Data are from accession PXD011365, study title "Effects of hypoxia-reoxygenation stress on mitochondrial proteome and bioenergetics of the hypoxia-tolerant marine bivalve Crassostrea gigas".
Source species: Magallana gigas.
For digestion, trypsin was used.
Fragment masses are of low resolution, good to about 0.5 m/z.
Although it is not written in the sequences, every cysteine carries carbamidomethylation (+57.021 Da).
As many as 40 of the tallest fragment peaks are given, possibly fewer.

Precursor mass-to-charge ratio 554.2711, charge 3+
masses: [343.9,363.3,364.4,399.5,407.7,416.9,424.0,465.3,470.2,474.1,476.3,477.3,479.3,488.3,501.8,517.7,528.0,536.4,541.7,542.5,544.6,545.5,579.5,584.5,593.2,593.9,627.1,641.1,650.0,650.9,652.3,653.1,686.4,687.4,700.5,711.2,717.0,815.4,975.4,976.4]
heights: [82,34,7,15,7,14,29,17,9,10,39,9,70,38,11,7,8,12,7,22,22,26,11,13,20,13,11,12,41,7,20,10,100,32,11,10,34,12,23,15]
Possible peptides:
- KYDGYTSCPLITSR	99%
Mods: only the fixed ones
Calculated mass: 1659.7927 Da
Precursor mass error: -0.7 ppm
Matched intensity: 66%
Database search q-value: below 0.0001
Measured neutral mass: 1659.791 Da
Labelled peaks: 343.9: y6++; 363.3: y3+; 364.4: y3+ 13C; 424.0: y7++; 476.3: y4+; 477.3: y4+ 13C; 479.3: b8-H2O++; 488.3: b8++; 517.7: y9++; 528.0: b9-H2O++; 584.5: b10-H2O++; 593.2: b10++; 650.0: b11++; 686.4: y6+; 687.4: y6+ 13C; 700.5: b12++; 815.4: b7+; 975.4: b8+; 976.4: b8+ 13C